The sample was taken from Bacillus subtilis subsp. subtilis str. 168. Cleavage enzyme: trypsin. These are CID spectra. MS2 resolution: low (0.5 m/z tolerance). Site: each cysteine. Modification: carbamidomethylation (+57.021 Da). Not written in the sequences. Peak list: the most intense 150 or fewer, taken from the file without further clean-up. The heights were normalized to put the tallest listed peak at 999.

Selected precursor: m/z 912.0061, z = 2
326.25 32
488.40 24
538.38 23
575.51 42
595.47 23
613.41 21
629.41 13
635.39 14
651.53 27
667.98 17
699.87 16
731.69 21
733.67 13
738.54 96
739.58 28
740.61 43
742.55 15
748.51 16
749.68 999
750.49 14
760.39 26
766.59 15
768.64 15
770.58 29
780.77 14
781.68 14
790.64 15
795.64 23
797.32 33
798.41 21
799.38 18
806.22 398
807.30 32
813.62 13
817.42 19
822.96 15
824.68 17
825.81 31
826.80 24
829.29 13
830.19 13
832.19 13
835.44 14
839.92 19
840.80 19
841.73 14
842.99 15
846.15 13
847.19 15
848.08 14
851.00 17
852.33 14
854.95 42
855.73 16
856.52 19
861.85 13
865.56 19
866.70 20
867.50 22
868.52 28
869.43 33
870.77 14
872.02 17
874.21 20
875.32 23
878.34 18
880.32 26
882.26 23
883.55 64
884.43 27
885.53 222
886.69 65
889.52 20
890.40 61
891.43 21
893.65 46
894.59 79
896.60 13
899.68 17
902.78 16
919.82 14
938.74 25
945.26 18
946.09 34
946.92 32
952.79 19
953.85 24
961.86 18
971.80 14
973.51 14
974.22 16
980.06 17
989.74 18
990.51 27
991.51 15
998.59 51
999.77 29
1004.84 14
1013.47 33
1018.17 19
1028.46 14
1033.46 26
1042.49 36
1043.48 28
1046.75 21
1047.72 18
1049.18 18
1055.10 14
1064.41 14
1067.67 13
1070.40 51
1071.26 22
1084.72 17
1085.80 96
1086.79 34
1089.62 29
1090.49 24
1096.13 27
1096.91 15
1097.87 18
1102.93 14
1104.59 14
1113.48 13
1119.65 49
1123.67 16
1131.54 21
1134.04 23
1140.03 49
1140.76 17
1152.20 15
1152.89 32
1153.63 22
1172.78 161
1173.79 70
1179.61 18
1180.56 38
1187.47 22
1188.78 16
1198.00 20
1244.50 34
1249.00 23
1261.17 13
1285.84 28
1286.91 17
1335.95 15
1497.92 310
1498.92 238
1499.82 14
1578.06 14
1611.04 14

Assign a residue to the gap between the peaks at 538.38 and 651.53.
The gap is 113.15, which matches leucine or isoleucine (L/I), residue mass 113.08.

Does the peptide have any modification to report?
Nope.

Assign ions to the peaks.
488.40 y4, 575.51 y5, 738.54 y6, 885.53 y7, 998.59 y8, 1172.78 y10, 1285.84 y11, 1497.92 y13, 749.68 y13^2, 806.22 y14^2, 538.38 b5, 651.53 b6, 938.74 b9, 867.50 y7-H2O, 868.52 y7-NH3, 1085.80 b10 or y9, 739.58 y6 M+1, 886.69 y7 M+1, 999.77 y8 M+1, 1173.79 y10 M+1, 1286.91 y11 M+1, 1498.92 y13 M+1

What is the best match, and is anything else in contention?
{"VIIPDISSIFYSELAR": "99%"}

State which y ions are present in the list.
y4, y5, y6, y7, y8, y10, y11, y13 and y14.

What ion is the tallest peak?
That's y13^2 at m/z 749.68, in other words the last 13 residues (PDISSIFYSELAR), charge 2+.

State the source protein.
Catabolite control protein A (ccpA, P25144), residues 66 to 81.

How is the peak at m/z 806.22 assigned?
m/z 806.22 is due to y14^2, that is, the last 14 residues (IPDISSIFYSELAR), charge 2+.